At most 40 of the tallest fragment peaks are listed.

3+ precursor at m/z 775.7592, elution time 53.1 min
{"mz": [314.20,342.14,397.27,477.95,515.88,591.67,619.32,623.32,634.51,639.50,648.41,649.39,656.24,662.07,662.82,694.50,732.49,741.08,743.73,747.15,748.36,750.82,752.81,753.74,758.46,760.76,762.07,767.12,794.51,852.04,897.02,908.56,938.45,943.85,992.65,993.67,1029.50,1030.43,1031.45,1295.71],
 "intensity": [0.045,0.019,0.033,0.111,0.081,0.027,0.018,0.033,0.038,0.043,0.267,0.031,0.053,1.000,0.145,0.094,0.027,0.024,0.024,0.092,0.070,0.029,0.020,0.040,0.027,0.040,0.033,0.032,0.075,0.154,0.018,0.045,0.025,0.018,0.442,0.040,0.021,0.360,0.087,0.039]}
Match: C(nem)IPALDSLK(tmt)PANEDQK(tmt), 0.99
Precursor error: +4.6 ppm | Intensity explained: 75% | Bonds covered: 9 of 15 | Protein match: 60 kDa heat shock protein, mitochondrial (Hspd1, P63038) | Location: 447-462 | Taxon: Mus musculus | Measured neutral mass: 2324.256 Da | Residues whose order the peaks leave open: C1-I2, P3-A4, P10-A11, N12-E13, D14-K16
Assignments: y14^3+ at 662.07 | y14^2+ at 992.65 | y7 at 1030.43 | b9^2+ at 648.41 | y11^2+ at 852.04 | y8^2+ at 694.50 | y7 iso1 at 1031.45 | y7^2+ at 515.88 | y10^2+ at 794.51 | y12^2+ at 908.56 | a2 at 314.20 | b9-H2O^2+ at 639.50 | b9 at 1295.71 | b5 at 623.32 | y9^2+ at 750.82 | b11^2+ at 732.49 | b8 at 938.45 | b2 at 342.14 | y3 at 619.32

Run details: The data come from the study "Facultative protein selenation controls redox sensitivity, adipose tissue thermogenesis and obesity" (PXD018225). Taxon: Mus musculus. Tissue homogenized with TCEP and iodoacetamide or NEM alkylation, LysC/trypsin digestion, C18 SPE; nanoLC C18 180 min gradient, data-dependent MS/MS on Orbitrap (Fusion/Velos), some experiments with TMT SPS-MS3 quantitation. The peptides result from digestion with trypsin. Mass spectrometer LTQ Orbitrap Velos, fragmentation CID. MS2 resolution: low (0.5 m/z tolerance).